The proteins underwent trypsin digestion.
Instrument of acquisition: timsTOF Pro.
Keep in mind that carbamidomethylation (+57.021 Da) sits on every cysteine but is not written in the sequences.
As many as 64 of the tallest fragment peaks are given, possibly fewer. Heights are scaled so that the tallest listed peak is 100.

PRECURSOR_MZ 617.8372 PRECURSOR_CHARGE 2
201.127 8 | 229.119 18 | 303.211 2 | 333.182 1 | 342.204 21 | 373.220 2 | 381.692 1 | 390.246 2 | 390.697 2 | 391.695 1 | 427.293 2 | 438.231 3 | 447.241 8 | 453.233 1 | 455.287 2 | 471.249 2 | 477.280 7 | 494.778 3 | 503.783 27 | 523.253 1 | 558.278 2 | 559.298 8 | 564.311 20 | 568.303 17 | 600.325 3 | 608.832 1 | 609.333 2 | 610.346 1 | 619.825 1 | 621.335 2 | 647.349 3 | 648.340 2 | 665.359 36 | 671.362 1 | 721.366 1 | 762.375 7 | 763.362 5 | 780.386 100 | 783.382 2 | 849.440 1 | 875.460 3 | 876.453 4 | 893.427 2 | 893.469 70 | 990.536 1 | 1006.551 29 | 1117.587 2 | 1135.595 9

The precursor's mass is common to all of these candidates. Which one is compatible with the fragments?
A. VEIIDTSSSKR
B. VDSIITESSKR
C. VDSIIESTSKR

A fits best. Matched b and y ions per candidate: 18 for A, 5 for B and 4 for C.

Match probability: 99%
Peak annotations: 780.386: y7, 893.469: y8, 665.359: y6, 1006.551: y9, 503.783: y9²⁺, 342.204: b3, 564.311: y5, 229.119: b2, 568.303: y10²⁺, 1135.595: y10, 447.241: y8²⁺, 559.298: y10-H2O²⁺, 201.127: a2, 477.280: y4, 762.375: y7-H2O, 763.362: y7-NH3, 876.453: y8-NH3, 875.460: y8-H2O, 647.349: y6-H2O, 438.231: y8-H2O²⁺, 494.778: y9-H2O²⁺, 390.697: y7²⁺, 455.287: b4, 390.246: y3, 303.211: y2, 471.249: internal EIID, 373.220: y3-NH3, 427.293: a4, 1117.587: y10-H2O, 648.340: y6-NH3, 333.182: y6²⁺, 608.832: precursor-H2O²⁺, 671.362: b6, 381.692: y7-H2O²⁺